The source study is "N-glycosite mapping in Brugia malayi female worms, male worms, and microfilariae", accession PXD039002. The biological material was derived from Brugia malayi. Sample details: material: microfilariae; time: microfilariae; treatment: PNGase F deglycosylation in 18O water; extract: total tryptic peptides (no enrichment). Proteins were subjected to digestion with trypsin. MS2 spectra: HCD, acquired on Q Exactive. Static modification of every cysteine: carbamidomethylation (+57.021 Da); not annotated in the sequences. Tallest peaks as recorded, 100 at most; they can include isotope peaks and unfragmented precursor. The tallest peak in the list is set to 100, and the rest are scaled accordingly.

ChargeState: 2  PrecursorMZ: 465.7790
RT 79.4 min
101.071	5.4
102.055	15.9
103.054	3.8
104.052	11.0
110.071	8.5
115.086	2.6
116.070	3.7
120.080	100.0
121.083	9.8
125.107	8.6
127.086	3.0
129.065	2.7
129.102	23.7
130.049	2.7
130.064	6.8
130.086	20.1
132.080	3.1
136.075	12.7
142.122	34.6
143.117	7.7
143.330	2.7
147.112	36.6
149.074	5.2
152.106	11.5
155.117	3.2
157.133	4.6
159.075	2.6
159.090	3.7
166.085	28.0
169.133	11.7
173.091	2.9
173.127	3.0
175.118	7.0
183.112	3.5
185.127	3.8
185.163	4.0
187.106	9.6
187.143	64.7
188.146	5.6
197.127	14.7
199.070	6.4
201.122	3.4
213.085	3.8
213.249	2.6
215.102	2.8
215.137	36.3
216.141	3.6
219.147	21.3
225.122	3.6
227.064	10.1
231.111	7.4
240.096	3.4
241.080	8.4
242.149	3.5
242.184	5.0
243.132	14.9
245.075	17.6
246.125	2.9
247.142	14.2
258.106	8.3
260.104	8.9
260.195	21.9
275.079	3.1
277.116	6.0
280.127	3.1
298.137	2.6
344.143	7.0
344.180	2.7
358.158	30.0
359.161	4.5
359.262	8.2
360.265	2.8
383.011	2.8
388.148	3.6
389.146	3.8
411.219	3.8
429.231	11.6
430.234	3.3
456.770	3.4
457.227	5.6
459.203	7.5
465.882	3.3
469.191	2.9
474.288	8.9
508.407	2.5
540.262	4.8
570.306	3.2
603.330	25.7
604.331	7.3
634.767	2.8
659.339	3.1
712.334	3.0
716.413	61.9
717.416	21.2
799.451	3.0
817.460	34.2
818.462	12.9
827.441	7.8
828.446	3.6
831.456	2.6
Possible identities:
  LTIEDVLK	99%
PTMs: none
Formula: C42H75N9O14
Precursor error: +0.1 ppm
Explained intensity: 47%
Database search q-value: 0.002
Peaks accounted for: Imm-E 102.055; y_1-H2O 129.102; y_1-NH3 130.086; y_1 147.112; a_2 187.143; a_2 13C 188.146; b_2-H2O 197.127; b_2 215.137; b_2 13C 216.141; y_2-H2O 242.184; y_2 260.195; EDV internal 344.143; TIE internal 344.180; IED internal 358.158; IED internal 13C 359.161; y_3 359.262; y_3 13C 360.265; precursor-H2O 2+ 456.770; IEDV internal 457.227; TIED internal 459.203; y_4 474.288; y_5 603.330; y_5 13C 604.331; y_6 716.413; y_6 13C 717.416; y_7-H2O 799.451; y_7 817.460; y_7 13C 818.462